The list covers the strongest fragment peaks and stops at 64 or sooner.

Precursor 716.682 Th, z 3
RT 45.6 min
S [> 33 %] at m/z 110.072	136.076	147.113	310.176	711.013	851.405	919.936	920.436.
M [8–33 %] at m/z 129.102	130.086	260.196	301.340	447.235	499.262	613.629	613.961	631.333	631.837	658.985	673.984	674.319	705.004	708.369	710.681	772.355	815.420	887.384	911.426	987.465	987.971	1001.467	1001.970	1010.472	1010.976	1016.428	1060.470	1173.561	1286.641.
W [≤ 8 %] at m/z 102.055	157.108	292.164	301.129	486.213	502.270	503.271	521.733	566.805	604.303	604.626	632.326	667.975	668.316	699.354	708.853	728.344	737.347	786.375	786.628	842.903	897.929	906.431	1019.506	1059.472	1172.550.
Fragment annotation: 147.113 [y1+], 310.176 [y2+], 447.235 [y3+], 566.805 [y9++], 631.333 [y10++], 499.262 [b4+], 772.355 [b7+], 887.384 [b8+], 1016.428 [b9+], 737.347 [b13++], 851.405 [b15++], 919.936 [b16++], 1001.467 [b17++], 129.102 [y1-H2O+], 130.086 [y1-NH3+], 292.164 [y2-H2O+], 987.465 [y17-H2O++], 728.344 [b13-H2O++], 911.426 [b16-NH3++], 710.681 [p-H2O+++], 711.013 [p-NH3+++], 301.129 [HY internal], 102.055 [Imm-E], 110.072 [Imm-H], 136.076 [Imm-Y], 631.837 [y10++ isotope], 920.436 [b16++ isotope], 987.971 [y17-H2O++ isotope], 1001.970 [b17++ isotope]
Best hit: RNVESGEDELTSRLDHYK
How sure: 90%
Formula: C89H142N28O34 | Monoisotopic mass: 2147.0243 Da | Matched intensity: 72% | Cleavages seen: 8 of 17 | From protein: Serine/threonine-protein phosphatase PGAM5, mitochondrial (Pgam5, Q8BX10) | Location: 75-92 | Protein's organism: Mus musculus | Precursor neutral mass: 2147.024 Da | Order taken from the database: R1-E4, S5-E7, L10-R13, L14-D15

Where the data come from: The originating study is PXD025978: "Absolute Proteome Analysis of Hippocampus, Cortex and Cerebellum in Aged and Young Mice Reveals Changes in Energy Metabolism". Biological source: Mus musculus. The sample: strain: C57BL/10J; extract: SDS lysate, MED FASP LysC and trypsin digest. The peptides come from proteins digested with trypsin. Instrument = Q Exactive HF; fragmentation = HCD.